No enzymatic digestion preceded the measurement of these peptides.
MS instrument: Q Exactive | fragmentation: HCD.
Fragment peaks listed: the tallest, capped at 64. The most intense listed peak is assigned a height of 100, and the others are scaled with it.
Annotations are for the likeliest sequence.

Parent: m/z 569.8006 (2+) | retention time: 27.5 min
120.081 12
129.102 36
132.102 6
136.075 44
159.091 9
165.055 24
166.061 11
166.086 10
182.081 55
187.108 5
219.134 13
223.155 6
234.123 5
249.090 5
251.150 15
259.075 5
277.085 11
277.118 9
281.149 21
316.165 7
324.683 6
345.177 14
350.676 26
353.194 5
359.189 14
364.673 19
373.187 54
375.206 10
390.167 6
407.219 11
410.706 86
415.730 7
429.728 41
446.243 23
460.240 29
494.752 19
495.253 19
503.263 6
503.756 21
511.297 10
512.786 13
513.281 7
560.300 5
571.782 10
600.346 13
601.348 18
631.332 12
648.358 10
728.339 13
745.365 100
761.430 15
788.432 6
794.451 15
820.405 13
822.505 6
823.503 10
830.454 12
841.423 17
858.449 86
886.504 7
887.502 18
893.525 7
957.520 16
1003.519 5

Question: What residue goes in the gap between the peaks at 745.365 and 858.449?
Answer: Between the peaks lies a gap of 113.084, matching leucine or isoleucine (L/I), for which the residue mass is 113.084.

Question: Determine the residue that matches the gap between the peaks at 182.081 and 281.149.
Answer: The peaks are 99.068 apart, matching valine (V) with residue mass 99.068.

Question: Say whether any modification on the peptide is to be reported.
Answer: Yes, modified as follows: oxidation on M3.

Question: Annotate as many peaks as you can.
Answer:
y1: 182.08
y2: 281.15
b3: 375.21
b4: 503.26
b5 2+: 316.17
b6: 745.37
b6 2+: 373.19
b7: 858.45
b7 2+: 429.73
b8: 957.52
b6-NH3: 728.34
b6-NH3 2+: 364.67
b7-CH4SO: 794.45
b7-NH3: 841.42
b8-CH4SO: 893.53
a7: 830.45
imm(Y): 136.08

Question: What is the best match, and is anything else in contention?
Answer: KVM[Oxidation]QQNLVY
Estimated confidence: 0.99

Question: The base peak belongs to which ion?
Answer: The ion b6 gives the peak at m/z 745.365; it corresponds to the first 6 residues (KVMQQN), charge 1+.